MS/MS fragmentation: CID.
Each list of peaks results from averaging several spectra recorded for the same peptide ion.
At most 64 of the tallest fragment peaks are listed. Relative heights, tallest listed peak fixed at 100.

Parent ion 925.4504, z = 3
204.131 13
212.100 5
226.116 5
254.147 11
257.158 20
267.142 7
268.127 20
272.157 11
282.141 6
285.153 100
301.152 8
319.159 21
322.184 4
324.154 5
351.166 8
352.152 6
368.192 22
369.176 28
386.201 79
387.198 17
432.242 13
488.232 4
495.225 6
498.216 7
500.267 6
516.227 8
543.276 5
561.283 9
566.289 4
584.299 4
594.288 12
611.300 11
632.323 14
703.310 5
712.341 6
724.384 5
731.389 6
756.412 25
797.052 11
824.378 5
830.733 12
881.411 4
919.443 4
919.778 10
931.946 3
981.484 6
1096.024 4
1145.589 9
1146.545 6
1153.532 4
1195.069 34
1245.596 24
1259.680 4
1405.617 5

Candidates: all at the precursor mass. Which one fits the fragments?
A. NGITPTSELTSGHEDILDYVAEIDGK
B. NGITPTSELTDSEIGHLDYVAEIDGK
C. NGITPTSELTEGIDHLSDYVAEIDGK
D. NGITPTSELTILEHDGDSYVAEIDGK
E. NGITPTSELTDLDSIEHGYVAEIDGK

Choose D, NGITPTSELTILEHDGDSYVAEIDGK. The b and y ion matches total 13 for A, 13 for B, 13 for C, 18 for D and 13 for E.

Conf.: 99%
Peak identities: y2 (204.131), int GIT-H2O (254.147), a3 (257.158), b3-H2O (267.142), b3-NH3 (268.127), int GIT (272.157), b3 (285.153), y3-H2O (301.152), y3 (319.159), b4-H2O (368.192), b4-NH3 (369.176), b4 (386.201), b4 iso1 (387.198), y4 (432.242), y5-H2O (543.276), y5 (561.283), b6-H2O (566.289), b6 (584.299), y6 (632.323), y13++ (703.310), y7 (731.389), y15++ (824.378), y23+++ (830.733), parent-H2O+++ (919.443), parent-NH3+++ (919.778), b18-H2O++ (931.946), y9 (981.484), y20++ (1096.024), y21++ (1146.545), y11 (1153.532), y22++ (1195.069), y23++ (1245.596), y13 (1405.617)